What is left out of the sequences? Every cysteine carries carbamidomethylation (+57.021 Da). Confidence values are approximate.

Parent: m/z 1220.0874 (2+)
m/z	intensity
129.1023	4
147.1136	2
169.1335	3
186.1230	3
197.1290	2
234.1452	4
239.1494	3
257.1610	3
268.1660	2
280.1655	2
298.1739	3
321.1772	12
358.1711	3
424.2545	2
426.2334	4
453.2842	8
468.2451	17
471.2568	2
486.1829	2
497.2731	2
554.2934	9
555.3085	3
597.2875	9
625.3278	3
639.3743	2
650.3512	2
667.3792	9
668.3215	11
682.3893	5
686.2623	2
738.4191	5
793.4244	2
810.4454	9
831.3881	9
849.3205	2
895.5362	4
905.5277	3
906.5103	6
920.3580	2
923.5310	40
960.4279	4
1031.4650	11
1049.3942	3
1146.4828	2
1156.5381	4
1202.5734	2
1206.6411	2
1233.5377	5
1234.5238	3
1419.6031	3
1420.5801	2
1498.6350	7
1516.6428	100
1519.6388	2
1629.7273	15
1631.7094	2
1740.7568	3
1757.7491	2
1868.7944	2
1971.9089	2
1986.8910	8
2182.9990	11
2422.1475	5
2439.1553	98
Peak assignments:
* 129.1023 = y1-H2O+
* 147.1136 = y1+
* 169.1335 = int. PV-CO
* 186.1230 = b2+
* 197.1290 = int. PV
* 234.1452 = y2+
* 239.1494 = b3-H2O+
* 257.1610 = b3+
* 268.1660 = int. APV
* 280.1655 = int. PVT-H2O
* 298.1739 = int. PVT
* 321.1772 = y3+
* 358.1711 = int. TQQ
* 426.2334 = int. PVTQ
* 453.2842 = b5+
* 468.2451 = y4+
* 471.2568 = int. TQQL
* 486.1829 = int. PGESD
* 554.2934 = int. PVTQQ
* 597.2875 = y5+
* 667.3792 = int. PVTQQL
* 668.3215 = y6+
* 682.3893 = b7+
* 793.4244 = b8-NH3+
* 810.4454 = b8+
* 831.3881 = y7+
* 895.5362 = a9+
* 905.5277 = b9-H2O+
* 906.5103 = b9-NH3+
* 923.5310 = b9+
* 960.4279 = y8+
* 1031.4650 = y9+
* 1146.4828 = y10+
* 1206.6411 = b12+
* 1233.5377 = y11+
* 1419.6031 = y13+
* 1498.6350 = y14-H2O+
* 1516.6428 = y14+
* 1629.7273 = y15+
* 1740.7568 = y16-NH3+
* 1868.7944 = y17-NH3+
* 1971.9089 = b19+
* 1986.8910 = y18+
* 2182.9990 = y20+
* 2439.1553 = precursor+
Likeliest peptide: GKAPVTQQLPGESDAEYAEFSSK [confident]
Elemental formula: C106H163N27O39; Calculated mass: 2438.1601 Da; Error: +0.0 ppm; Share of listed intensity explained: 90%; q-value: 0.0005; Protein match: NAD-dependent epimerase/dehydratase domain-containing protein (LOC100821428, I1IIN2); Taxon: Brachypodium distachyon; Measured neutral mass: 2438.160 Da

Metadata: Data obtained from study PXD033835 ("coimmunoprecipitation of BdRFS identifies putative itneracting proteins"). Sample origin: Brachypodium distachyon. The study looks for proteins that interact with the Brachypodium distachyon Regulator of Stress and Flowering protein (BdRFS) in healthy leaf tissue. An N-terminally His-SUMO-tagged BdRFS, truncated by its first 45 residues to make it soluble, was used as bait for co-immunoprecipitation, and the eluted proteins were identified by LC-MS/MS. Sample details: material: leaf; health: healthy; extract: co-immunoprecipitation eluate, in-gel trypsin digest. The peptides result from digestion with trypsin. MS used: Q Exactive HF. Note that fragments of known charge are reported as if singly charged.